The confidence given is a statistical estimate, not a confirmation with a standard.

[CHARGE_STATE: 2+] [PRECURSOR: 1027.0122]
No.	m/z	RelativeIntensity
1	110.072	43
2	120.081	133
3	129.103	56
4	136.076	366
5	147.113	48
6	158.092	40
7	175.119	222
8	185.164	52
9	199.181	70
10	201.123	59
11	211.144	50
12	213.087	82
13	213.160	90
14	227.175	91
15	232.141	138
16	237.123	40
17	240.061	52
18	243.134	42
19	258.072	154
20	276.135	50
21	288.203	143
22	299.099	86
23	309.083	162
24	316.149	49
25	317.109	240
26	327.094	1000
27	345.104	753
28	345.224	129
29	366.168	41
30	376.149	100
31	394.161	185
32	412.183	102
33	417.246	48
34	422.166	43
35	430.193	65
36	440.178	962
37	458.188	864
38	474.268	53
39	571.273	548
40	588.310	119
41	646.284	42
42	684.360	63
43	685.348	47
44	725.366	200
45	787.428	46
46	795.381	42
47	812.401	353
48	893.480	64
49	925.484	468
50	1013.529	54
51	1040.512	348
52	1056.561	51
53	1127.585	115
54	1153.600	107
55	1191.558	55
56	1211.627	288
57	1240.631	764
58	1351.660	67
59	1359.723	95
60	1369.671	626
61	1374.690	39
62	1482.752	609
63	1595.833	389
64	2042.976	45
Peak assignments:
175.119	y1
232.141	y2
345.224	y3
474.268	y4
588.310	y5
725.366	y6
812.401	y7
925.484	y8
1040.512	y9
1153.600	y10
1240.631	y11
1369.671	y12
1482.752	y13
1595.833	y14
258.072	b2
345.104	b3
458.188	b4
571.273	b5
684.360	b6
158.092	y1-NH3
1351.660	y12-H2O
240.061	b2-H2O
327.094	b3-H2O
440.178	b4-H2O
795.381	b7-H2O
317.109	a3
430.193	a4
199.181	int IL-CO
201.123	int SI
227.175	int IL
243.134	int LE
316.149	int SLD
110.072	Imm-H
Call: (fo)-DNSILLESLDLSHNEIGR, probability 0.60; else (fo)-DNSLLLESLDLSHNEIGR, probability 0.30

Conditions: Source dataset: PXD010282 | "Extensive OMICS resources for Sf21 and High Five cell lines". Species in the dataset: Spodoptera frugiperda and Trichoplusia ni. For digestion, trypsin was used. Peaks come from MaxQuant's processed lists, in which most multiply charged fragments are given as 1+.